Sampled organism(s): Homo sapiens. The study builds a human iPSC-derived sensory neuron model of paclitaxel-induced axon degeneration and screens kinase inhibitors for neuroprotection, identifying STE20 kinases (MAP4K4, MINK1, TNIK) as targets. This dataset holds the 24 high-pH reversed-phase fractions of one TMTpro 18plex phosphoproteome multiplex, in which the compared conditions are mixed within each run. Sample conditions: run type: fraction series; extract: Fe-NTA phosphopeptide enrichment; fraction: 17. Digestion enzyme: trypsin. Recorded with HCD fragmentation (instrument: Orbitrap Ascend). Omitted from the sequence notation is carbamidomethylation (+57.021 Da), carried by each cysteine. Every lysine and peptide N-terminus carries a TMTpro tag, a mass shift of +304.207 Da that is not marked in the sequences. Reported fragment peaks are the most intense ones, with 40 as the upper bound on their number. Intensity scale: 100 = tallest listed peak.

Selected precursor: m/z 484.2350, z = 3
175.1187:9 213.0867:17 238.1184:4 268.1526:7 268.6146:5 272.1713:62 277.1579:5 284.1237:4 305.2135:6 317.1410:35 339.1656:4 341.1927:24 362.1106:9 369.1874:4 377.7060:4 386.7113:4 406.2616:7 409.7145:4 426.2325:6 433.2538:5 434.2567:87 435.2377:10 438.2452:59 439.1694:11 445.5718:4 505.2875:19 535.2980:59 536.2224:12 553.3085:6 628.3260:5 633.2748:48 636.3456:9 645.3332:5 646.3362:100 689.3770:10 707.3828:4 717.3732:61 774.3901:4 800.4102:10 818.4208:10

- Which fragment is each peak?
  y1 +R: 175.1187
y2 +P: 272.1713
y3 +S(ph): 439.1694
y4 +P: 536.2224
y4(2+): 268.6146
y5 +P: 633.2748
y5(2+): 317.1410
b1 +E: 434.2567
b3 +PD: 646.3362
b4 +A: 717.3732
b5 +T: 818.4208
y3-H3PO4: 341.1927
y4-H3PO4: 438.2452
y5-H3PO4: 535.2980
y5-H3PO4(2+): 268.1526
y6-H3PO4: 636.3456
y7-H3PO4: 707.3828
b3-H2O: 628.3260
b5-H2O: 800.4102
a1: 406.2616
a4: 689.3770
internal-PD: 213.0867
internal-PDA: 284.1237
internal-PPS(ph): 362.1106
tag ion: 305.2135

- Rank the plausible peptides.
  EPDATPPS(ph)PR (0.99)

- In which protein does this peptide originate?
  DNA excision repair protein ERCC-5 (ERCC5, P28715), residues 334 to 343.